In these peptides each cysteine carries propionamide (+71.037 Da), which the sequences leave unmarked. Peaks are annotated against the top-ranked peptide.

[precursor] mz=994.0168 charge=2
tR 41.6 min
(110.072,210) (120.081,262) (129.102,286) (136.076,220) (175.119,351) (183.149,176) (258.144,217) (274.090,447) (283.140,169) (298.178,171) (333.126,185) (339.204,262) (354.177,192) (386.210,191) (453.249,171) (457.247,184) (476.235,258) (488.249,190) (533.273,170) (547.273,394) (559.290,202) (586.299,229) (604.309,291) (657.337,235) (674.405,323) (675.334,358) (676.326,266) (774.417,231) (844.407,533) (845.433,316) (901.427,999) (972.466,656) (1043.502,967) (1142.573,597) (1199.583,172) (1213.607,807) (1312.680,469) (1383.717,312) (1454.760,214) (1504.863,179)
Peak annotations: y9 901.43, y11 1043.50, y13 1213.61, y10 972.47, y12 1142.57, y8 844.41, y14 1312.68, y5 547.27, y15 1383.72, b7 604.31, y1-H2O 129.10, F immonium 120.08, y4 476.24, b8-H2O 657.34, b9 774.42, b7-H2O 586.30, y2-H2O 258.14, y16 1454.76, b6 533.27
Top hit: FGVSAAAAVAVAAGPAEAAEEK
Confidence in the match: very strong
Modifications: none
Share of listed intensity explained: 62%
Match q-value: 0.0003
Observed mass: 1986.019 Da

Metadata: The protease used was trypsin. Mass spectrometer: Q Exactive.